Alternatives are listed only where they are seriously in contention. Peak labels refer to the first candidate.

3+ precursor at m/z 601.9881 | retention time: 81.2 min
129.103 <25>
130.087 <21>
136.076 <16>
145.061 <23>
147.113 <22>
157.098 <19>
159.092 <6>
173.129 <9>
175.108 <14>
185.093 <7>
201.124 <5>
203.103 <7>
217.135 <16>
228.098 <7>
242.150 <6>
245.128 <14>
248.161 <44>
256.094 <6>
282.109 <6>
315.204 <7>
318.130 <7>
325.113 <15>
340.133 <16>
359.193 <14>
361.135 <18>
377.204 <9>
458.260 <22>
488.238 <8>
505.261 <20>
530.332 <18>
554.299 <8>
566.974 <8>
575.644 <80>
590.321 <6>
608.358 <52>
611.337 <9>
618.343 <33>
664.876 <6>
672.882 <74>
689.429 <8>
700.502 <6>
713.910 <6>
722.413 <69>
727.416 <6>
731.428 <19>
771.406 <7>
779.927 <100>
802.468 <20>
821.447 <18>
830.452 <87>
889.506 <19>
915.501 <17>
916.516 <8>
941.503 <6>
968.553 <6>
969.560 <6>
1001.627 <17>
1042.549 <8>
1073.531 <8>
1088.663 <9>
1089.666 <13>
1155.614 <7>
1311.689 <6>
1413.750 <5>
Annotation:
| m/z | ion |
|---|---|
| 129.103 | y1-H2O |
| 130.087 | y1-NH3 |
| 145.061 | b1 |
| 147.113 | y1 |
| 173.129 | LS-CO internal |
| 201.124 | LS internal |
| 228.098 | b2-H2O |
| 242.150 | LQ internal |
| 248.161 | y2 |
| 359.193 | y3-H2O |
| 361.135 | b3 |
| 377.204 | y3 |
| 488.238 | y4-NH3 |
| 505.261 | y4 |
| 608.358 | y11^2 |
| 618.343 | y5 |
| 672.882 | y12^2 |
| 722.413 | y13^2 |
| 731.428 | y6 |
| 771.406 | y14-NH3^2 |
| 779.927 | y14^2 |
| 802.468 | y7 |
| 821.447 | y15-H2O^2 |
| 830.452 | y15^2 |
| 889.506 | y8 |
| 1073.531 | b10 |
Sequence: [Carbamyl]-TTDVEGRLSALLQETK
Reliability: 99%
Mods: carbamylation on the N-terminus; Mass error: +2.8 ppm; Explained intensity: 62%; Backbone bonds with an ion: 13 of 15; From protein: General vesicular transport factor p115 (USO1, O60763); Taxon: Homo sapiens; Residues the ladder does not order: G6-L8

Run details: Biological source: Homo sapiens. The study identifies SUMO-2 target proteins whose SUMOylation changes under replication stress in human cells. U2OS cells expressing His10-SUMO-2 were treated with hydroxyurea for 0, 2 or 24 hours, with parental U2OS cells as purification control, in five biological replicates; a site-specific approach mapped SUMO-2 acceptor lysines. Sample conditions: strain: U2OS; treatment: hydroxyurea; time: 24 h; extract: His10-SUMO-2 conjugate purification (denaturing). Proteolysis: trypsin. Note that fragmentation was by HCD.